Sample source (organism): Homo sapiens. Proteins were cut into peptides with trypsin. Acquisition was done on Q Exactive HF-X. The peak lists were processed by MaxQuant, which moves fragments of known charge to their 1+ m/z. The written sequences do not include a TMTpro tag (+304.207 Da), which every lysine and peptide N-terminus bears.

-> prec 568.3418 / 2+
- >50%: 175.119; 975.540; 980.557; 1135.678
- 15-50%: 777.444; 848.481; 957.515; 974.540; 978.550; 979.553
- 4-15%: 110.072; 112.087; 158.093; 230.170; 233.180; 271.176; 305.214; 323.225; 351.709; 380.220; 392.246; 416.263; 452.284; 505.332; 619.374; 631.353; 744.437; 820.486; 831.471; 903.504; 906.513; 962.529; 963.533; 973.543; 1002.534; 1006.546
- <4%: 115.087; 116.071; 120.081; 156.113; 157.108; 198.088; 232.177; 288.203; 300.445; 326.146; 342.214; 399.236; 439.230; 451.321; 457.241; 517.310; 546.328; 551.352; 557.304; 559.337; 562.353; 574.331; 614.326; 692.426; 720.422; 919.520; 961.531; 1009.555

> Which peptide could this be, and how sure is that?
1. SLGGTGALR, near certain

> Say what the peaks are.
* 112.087 = R-NH3 immonium
* 157.108 = y1-H2O
* 158.093 = y1-NH3
* 175.119 = y1
* 271.176 = y2-NH3
* 288.203 = y2
* 305.214 = cleaved tag
* 342.214 = y3-NH3
* 392.246 = b1
* 399.236 = y4-NH3
* 416.263 = y4
* 505.332 = b2
* 517.310 = y5
* 557.304 = y6-NH3
* 559.337 = parent-H2O 2+
* 562.353 = b3
* 574.331 = y6
* 614.326 = y7-NH3
* 619.374 = b4
* 631.353 = y7
* 692.426 = a5
* 720.422 = b5
* 744.437 = y8
* 777.444 = b6
* 820.486 = a7
* 848.481 = b7
* 1135.678 = parent

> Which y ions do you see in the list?
y1, y2, y4, y5, y6, y7 and y8.

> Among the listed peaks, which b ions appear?
b1, b2, b3, b4, b5, b6 and b7.

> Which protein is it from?
Aspartate aminotransferase, cytoplasmic (GOT1, P17174), residues 106 to 114.

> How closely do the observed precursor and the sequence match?
The theoretical value, m/z 568.3414, yields a relative error of +0.8 ppm.